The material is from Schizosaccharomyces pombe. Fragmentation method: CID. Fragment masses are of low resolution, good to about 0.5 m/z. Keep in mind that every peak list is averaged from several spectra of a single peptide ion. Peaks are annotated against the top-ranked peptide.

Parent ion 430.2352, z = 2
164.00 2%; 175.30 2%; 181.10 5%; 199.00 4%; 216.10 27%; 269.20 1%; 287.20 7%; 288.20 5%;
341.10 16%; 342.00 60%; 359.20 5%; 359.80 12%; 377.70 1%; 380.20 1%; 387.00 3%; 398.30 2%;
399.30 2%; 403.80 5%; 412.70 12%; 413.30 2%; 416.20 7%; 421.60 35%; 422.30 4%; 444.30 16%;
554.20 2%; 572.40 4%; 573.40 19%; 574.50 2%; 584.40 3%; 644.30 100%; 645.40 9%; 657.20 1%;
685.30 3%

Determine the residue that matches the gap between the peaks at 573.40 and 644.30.
The distance between the peaks is 70.90, which fits the residue mass of alanine (A), 71.04.

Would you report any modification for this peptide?
No, nothing to report.

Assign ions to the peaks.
[(444.30, "y4"), (573.40, "y5"), (644.30, "y6"), (216.10, "b2"), (416.20, "b4"), (572.40, "b6"), (685.30, "b7"), (199.00, "b2-NH3"), (421.60, "p-H2O²⁺"), (574.50, "y5+i"), (645.40, "y6+i")]

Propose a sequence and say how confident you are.
1) SQAEGVLR (confident)

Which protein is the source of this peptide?
Assembly factor cbp4 (cbp4, Q9USV6), residues 52 to 59.

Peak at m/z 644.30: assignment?
m/z 644.30 corresponds to y6, i.e. the last 6 residues (AEGVLR), charge 1+.